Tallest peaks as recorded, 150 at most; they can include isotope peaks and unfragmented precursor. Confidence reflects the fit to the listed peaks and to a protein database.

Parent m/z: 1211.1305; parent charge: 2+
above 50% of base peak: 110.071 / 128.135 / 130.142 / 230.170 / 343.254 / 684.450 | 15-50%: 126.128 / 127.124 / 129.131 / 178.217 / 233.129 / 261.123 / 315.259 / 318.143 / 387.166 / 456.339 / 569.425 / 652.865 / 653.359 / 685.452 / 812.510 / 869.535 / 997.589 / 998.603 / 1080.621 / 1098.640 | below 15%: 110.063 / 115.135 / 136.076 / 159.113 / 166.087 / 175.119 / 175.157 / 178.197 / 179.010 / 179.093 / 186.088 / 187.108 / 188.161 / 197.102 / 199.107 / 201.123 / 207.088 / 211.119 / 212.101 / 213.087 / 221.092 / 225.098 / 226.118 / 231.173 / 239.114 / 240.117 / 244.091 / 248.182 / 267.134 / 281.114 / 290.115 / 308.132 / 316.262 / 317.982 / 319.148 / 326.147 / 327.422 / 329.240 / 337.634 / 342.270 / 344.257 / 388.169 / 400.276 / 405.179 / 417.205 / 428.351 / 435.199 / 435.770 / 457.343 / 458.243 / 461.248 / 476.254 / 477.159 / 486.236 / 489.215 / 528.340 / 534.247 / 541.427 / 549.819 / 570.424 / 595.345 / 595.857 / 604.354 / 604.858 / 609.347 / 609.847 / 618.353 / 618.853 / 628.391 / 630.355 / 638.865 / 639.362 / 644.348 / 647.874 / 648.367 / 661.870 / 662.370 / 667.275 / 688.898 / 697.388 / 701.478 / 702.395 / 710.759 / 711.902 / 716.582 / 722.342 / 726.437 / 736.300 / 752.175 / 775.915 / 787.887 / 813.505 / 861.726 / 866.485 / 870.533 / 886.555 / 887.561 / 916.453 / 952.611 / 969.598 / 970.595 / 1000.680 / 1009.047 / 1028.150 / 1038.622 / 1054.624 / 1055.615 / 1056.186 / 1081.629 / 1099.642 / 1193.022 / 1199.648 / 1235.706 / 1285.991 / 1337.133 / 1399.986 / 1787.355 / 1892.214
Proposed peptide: [TMT6plex]-ILLDQGQTHSVETPYGSVTF (99%)
Modifications: a TMT 6/10/11-plex tag on the N-terminus
Elemental formula: C106[13C]4H170N25[15N]O35
Monoisotopic mass: 2420.2426 Da
Precursor error: +1.6 ppm
Matched intensity: 70%
Bond coverage: 12 of 19
Measured neutral mass: 2420.246 Da
Stretches of unproven order: V11-V18
What each peak is:
m/z 110.071: imm. H
m/z 126.128: reporter ion
m/z 127.124: reporter ion
m/z 128.135: reporter ion
m/z 129.131: reporter ion
m/z 130.142: reporter ion
m/z 136.076: imm. Y
m/z 159.113: int. SV-28
m/z 166.087: y1
m/z 186.088: int. QG
m/z 187.108: int. SV
m/z 197.102: int. HS-28
m/z 199.107: int. TP
m/z 201.123: int. VT
m/z 207.088: int. HS-18
m/z 211.119: int. TH-28
m/z 221.092: int. YG
m/z 225.098: int. HS
m/z 230.170: intact tag
m/z 231.173: intact tag 13C
m/z 233.129: int. PY-28
m/z 239.114: int. TH
m/z 240.117: int. TH 13C
m/z 244.091: int. DQ
m/z 261.123: int. PY
m/z 267.134: y2
m/z 315.259: a1
m/z 316.262: a1 13C
m/z 318.143: int. PYG
m/z 319.148: int. PYG 13C
m/z 326.147: int. THS
m/z 343.254: b1
m/z 344.257: b1 13C
m/z 405.179: int. PYGS
m/z 456.339: b2
m/z 457.343: b2 13C
m/z 541.427: a3
m/z 569.425: b3
m/z 570.424: b3 13C
m/z 652.865: b10-18^2+
m/z 653.359: b10-17^2+
m/z 661.870: b10^2+
m/z 662.370: b10^2+ 13C
m/z 684.450: b4
m/z 685.452: b4 13C
m/z 702.395: b11-18^2+
m/z 812.510: b5
m/z 869.535: b6
m/z 870.533: b6 13C
m/z 969.598: a7
m/z 997.589: b7
m/z 1080.621: b8-18
m/z 1081.629: b8-18 13C
m/z 1098.640: b8
m/z 1099.642: b8 13C
m/z 1235.706: b9

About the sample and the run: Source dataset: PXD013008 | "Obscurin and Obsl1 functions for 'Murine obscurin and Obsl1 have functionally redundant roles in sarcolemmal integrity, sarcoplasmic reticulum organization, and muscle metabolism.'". organism=Mus musculus. The study asks what unique and redundant roles obscurin and its homolog Obsl1 play in skeletal muscle, using obscurin knockout, muscle-specific Obsl1 knockout and double knockout mice. Tibialis anterior and soleus muscle proteomes were compared between control and knockout genotypes using isobaric labelling with all genotypes multiplexed in one set per muscle. Recorded for this sample: run type: fraction series; material: soleus muscle. Enzyme: trypsin. Fragment spectra were generated by HCD and measured on LTQ Orbitrap Elite.